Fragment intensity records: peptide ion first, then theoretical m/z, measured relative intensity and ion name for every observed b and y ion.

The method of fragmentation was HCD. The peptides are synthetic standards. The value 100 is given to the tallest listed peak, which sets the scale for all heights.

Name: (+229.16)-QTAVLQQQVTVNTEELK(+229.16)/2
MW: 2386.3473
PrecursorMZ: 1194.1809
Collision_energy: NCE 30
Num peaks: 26
358.229 32 b1
376.276 55 y1
459.276 28 b2
489.360 35 y2
530.314 68 b3
618.402 25 y3
629.382 100 b4
742.466 62 b5
747.445 16 y4
848.493 18 y5
870.525 42 b6
962.536 57 y6
998.583 31 b7
1061.604 24 y7
1126.642 34 b8
1162.652 67 y8
1225.710 37 b9
1261.720 29 y9
1326.758 17 b10
1389.779 27 y10
1425.826 13 b11
1517.837 22 y11
1539.869 7 b12
1645.896 21 y12
1758.980 18 y13
1858.048 6 y14

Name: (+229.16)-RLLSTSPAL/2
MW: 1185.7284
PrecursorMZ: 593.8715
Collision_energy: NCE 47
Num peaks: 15
132.102 40 y1
203.139 61 y2
300.192 81 y3
350.239 35 b4^2
386.271 100 b1
400.763 40 b5^2
444.279 45 b6^2
492.806 12 b7^2
499.355 20 b2
528.324 4 b8^2
612.439 17 b3
699.471 19 b4
800.519 22 b5
887.551 21 b6
984.604 3 b7

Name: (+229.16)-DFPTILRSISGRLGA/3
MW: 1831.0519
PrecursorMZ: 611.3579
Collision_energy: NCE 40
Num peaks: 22
147.076 14 y2
260.160 4 y3
345.197 52 b1
458.771 4 y9^2
473.283 8 y5
492.266 50 b2
515.312 6 y10^2
536.821 15 b7^2
560.315 30 y6
571.854 6 y11^2
580.337 5 b8^2
589.318 6 b3
636.879 7 b9^2
670.904 19 y13^2
673.399 20 y7
680.395 3 b10^2
690.366 61 b4
708.906 35 b11^2
744.438 100 y14^2
760.431 54 y8
803.450 38 b5
916.532 8 y9

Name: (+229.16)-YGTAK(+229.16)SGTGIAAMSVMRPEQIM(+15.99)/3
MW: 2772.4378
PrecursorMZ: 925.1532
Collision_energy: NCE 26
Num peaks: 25
166.053 18 y1
279.137 12 y2
393.234 12 b1
490.302 18 b5^2
533.818 12 b6^2
562.329 6 b7^2
612.853 29 b8^2
633.291 53 y5
641.364 24 b9^2
697.906 100 b10^2
733.424 94 b11^2
768.943 76 b12^2
789.392 24 y6
834.463 71 b13^2
877.979 35 b14^2
927.513 35 b15^2
993.034 24 b16^2
1019.501 12 y8
1071.084 59 b17^2
1106.533 18 y9
1191.113 6 y21^2
1237.574 12 y10
1248.161 12 b20^2
1304.703 6 b21^2
1379.648 12 y12